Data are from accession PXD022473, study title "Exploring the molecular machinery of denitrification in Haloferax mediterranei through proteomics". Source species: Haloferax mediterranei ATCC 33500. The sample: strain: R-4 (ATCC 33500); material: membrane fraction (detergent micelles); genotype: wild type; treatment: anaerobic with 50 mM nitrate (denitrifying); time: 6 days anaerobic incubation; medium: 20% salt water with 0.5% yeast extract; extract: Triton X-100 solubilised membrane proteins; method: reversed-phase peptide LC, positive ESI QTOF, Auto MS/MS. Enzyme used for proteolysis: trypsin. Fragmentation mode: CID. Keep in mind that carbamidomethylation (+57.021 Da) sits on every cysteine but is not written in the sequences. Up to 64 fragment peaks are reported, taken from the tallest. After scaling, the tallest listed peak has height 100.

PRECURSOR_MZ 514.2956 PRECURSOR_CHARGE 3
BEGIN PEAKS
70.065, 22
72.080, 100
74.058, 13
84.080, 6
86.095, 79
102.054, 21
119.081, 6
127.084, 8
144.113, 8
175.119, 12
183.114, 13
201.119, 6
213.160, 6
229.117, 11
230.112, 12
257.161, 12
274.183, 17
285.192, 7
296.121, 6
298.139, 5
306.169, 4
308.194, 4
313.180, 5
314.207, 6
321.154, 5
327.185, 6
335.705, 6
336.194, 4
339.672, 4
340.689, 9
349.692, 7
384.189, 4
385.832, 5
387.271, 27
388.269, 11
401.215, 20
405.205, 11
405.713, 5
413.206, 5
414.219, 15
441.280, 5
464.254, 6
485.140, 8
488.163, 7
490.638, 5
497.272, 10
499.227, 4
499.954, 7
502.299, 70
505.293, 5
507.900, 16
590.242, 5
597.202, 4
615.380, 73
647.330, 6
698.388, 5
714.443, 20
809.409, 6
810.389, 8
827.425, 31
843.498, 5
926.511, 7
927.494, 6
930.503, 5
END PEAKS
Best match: TQK[+43.0058]LPSEVLDLVR, tentative; or [+43.0058]-TQKLPSEVLDLVR, speculative
The site of the modification is ambiguous.
Source protein: ABC-type iron(III) transport system,substrate-binding protein (sfuA, I3R5I9)
Taxon: Haloferax mediterranei
Fragment matches (first sequence): y1 at 175.12; y2 at 274.18; y3 at 387.27; y4 at 502.30; y5 at 615.38; y5++ at 308.19; y6 at 714.44; y7 at 843.50; b2 at 230.11; b3 at 401.22; b6 at 698.39; b6++ at 349.69; b7 at 827.43; b7++ at 414.22; b8 at 926.51; y2-NH3 at 257.16; y9-H2O++ at 505.29; b3-NH3 at 384.19; b4-NH3 at 497.27; b6-H2O++ at 340.69; b7-H2O at 809.41; b7-NH3 at 810.39; b7-H2O++ at 405.21; int(VL) at 213.16; int(EV) at 229.12; int(K[+43.0058]L) at 285.19; int(PSEV) at 413.21; P immonium at 70.07; V immonium at 72.08; L/I immonium at 86.10; E immonium at 102.05